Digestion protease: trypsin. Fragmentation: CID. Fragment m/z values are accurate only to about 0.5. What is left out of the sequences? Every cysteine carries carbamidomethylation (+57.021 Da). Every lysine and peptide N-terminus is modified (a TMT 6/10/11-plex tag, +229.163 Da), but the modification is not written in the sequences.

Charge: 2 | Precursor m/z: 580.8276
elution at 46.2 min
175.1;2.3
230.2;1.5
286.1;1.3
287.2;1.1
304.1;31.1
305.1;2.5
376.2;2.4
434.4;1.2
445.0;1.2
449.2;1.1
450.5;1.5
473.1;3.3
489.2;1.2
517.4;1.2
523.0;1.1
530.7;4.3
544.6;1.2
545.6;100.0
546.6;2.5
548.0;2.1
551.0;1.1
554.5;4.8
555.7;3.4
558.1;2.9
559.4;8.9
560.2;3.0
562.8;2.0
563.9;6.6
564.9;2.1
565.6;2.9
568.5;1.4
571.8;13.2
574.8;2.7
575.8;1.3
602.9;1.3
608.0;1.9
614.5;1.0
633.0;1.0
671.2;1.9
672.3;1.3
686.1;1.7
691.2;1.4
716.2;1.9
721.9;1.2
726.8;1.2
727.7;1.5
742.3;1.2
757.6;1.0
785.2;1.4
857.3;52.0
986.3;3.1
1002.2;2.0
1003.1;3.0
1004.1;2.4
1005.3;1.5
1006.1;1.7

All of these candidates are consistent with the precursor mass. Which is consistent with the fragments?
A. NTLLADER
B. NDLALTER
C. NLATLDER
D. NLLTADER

Result: A, NTLLADER. Match counts for b and y ions: 10 for A, 4 for B, 6 for C and 6 for D.

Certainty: 98%
Fragment assignments: 175.1 [y1] | 304.1 [y2] | 473.1 [y4-NH3] | 558.1 [b3] | 571.8 [precursor-H2O++] | 857.3 [b6] | 986.3 [b7]